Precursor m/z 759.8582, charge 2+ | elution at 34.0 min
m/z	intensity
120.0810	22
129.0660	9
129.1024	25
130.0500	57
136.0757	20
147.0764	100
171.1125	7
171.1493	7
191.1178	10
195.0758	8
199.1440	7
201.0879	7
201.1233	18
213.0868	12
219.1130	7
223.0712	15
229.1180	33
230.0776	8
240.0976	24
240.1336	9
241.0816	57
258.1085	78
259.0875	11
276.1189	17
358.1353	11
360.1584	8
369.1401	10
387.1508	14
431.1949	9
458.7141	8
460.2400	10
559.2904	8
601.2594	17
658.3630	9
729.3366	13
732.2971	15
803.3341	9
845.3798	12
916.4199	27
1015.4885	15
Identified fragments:
129.0660	y1-H2O
130.0500	y1-NH3
147.0764	y1
171.1125	internal AV
171.1493	internal VV-CO
199.1440	internal VV
201.1233	internal VE-CO
229.1180	internal VE
230.0776	b2
258.1085	y2-H2O
276.1189	y2
358.1353	b3
360.1584	internal DMI
387.1508	y3-H2O
431.1949	internal DMIA
458.7141	b8++
601.2594	b5
732.2971	b6
845.3798	b7
916.4199	b8
1015.4885	b9
Proposed peptide: NDQKDMIAVVEEQ
Est. probability: 0.99
PTMs: none
Elemental formula: C62H103N17O25S
Calculated monoisotopic mass: 1517.7032 Da
Error: -0.9 ppm
Cleavage: one end was not made by the enzyme

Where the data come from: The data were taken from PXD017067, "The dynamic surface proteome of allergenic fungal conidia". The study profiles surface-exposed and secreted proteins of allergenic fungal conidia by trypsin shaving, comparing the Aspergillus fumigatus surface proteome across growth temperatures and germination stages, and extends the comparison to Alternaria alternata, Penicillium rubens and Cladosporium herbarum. Recorded for this sample: organism: Alternaria alternata; material: resting conidia. Proteins were proteolysed with trypsin. Instrument for these spectra: Q Exactive.